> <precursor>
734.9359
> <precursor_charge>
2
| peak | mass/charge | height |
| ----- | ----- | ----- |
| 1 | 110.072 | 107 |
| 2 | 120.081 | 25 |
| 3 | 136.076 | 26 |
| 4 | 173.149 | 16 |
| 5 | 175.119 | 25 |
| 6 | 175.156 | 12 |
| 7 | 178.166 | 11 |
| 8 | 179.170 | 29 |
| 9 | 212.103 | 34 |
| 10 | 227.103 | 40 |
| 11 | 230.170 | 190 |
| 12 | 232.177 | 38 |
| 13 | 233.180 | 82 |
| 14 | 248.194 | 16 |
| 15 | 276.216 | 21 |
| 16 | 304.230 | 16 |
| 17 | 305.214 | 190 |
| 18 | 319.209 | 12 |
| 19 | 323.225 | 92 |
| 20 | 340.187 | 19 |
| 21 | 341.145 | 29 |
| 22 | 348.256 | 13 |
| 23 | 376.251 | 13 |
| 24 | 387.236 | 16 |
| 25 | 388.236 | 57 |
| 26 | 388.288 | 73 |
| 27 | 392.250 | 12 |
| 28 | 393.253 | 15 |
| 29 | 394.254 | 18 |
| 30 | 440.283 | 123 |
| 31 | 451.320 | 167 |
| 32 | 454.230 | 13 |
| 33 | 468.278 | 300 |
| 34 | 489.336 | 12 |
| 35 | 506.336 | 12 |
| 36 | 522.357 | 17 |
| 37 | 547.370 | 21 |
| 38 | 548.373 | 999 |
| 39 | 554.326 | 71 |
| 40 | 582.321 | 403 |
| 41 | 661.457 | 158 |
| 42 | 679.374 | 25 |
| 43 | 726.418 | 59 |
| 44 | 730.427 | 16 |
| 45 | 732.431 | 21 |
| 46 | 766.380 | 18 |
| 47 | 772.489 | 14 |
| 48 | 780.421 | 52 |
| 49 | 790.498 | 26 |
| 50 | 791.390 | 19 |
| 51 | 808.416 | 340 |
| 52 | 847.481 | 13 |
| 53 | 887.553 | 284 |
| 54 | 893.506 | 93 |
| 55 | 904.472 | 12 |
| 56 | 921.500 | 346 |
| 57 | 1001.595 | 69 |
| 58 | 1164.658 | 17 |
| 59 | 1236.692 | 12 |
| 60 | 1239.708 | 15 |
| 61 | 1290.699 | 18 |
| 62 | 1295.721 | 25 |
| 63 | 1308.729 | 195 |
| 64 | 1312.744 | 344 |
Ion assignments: immonium Y (136.08), internal NP (212.10), internal PE (227.10), intact tag (305.21), internal PEL (340.19), internal NPE (341.15), y4-NH3++ (387.24), a1+ (440.28), y1+ (451.32), internal NPEL (454.23), b1+ (468.28), y2+ (548.37), a2+ (554.33), b2+ (582.32), y3+ (661.46), b3+ (679.37), p-NH3++ (726.42), y4-H2O+ (772.49), a4+ (780.42), y4+ (790.50), b4-NH3+ (791.39), b4+ (808.42), y5+ (887.55), a5+ (893.51), b5-NH3+ (904.47), b5+ (921.50), y6+ (1001.60)
ID: [+304.2071]-YNPELPK[+304.2071] (prob. 0.99)
Mods: a TMTpro tag on the N-terminus and a TMTpro tag on K7 | Elemental formula: C56[13C]14H111N11[15N]4O18 | Theoretical neutral mass: 1467.8583 Da | Backbone bonds with an ion: 6 of 6 | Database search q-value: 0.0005 | Observed mass: 1467.857 Da

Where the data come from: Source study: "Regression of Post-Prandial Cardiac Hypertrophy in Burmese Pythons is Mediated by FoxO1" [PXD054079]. This sample is of Python bivittatus origin. Recorded for this sample: material: heart ventricle tissue; mixed: pooled feeding timepoints (TMT multiplex). The peptides come from proteins digested with trypsin. Tandem mass spectra were obtained on Q Exactive HF-X. Note that fragments of known charge are reported as if singly charged.